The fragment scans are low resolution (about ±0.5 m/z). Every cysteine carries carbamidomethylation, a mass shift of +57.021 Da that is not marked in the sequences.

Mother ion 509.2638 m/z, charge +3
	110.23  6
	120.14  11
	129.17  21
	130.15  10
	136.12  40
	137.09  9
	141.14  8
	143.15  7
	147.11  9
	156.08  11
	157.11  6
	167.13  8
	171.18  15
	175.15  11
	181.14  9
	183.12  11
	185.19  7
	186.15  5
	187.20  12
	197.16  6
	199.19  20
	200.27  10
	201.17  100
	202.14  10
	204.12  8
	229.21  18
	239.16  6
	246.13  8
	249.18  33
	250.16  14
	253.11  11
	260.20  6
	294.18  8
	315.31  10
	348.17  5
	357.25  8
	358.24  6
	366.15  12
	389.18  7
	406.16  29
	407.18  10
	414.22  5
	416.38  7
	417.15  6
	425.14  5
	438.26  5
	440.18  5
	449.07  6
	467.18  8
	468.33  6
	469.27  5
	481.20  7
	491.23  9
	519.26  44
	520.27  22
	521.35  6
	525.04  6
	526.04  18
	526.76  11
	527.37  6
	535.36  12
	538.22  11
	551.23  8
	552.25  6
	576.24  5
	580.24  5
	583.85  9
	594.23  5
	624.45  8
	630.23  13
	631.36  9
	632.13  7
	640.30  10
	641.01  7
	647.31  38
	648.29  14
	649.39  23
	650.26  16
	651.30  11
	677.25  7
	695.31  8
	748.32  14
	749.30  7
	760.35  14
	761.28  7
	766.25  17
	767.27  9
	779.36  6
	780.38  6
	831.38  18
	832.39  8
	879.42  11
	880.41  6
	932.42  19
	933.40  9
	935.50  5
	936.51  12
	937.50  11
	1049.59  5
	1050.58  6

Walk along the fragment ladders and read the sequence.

The 3+ precursor ion, m/z 509.2638, has neutral mass 1524.770 Da.

For the y series, read from the C-terminus and start from water plus a proton (19.018):
y1 175.15: +156.13 = R
y2 246.13: +70.98 = A
y3 406.16: +160.03 = C(+57.02)
y4 519.26: +113.10 = L/I
y5 647.31: +128.05 = K/Q
y6 760.35: +113.04 = L/I
y7 831.38: +71.03 = A
y8 932.42: +101.04 = T
The last y ion falls 593.36 short of MH+, which corresponds to an unresolved gap

b fragments, read from the N-terminus, starting with one proton (1.007):
b? 594.23: +593.22 = an unresolved gap
b? 695.31: +101.08 = T
b? 766.25: +70.94 = A
b? 879.42: +113.17 = L/I

Reading, N- to C-terminus: <gap 593.22>TAL(K/Q)LCAR (unresolved stretches are given as masses). I and L are not distinguished.

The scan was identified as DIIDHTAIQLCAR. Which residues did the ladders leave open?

593.22 Da is DIIDH, whose residues add up to 593.281.
Calculated mass 1524.772 Da; observed 1524.770 Da.

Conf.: 99%
Matched peaks: 175.15 -> y1 | 246.13 -> y2 | 406.16 -> y3 | 519.26 -> y4 | 260.20 -> y4^2+ | 647.31 -> y5 | 760.35 -> y6 | 831.38 -> y7 | 416.38 -> y7^2+ | 932.42 -> y8 | 535.36 -> y9^2+ | 649.39 -> y11^2+ | 594.23 -> b5 | 695.31 -> b6 | 348.17 -> b6^2+ | 766.25 -> b7 | 879.42 -> b8 | 630.23 -> y5-NH3 | 576.24 -> b5-H2O | 677.25 -> b6-H2O | 748.32 -> b7-H2O | 201.17 -> a2 | 407.18 -> y3 M+1 | 648.29 -> y5 M+1 | 749.30 -> b7-H2O M+1 | 761.28 -> y6 M+1 | 767.27 -> b7 M+1 | 832.39 -> y7 M+1 | 880.41 -> b8 M+1 | 933.40 -> y8 M+1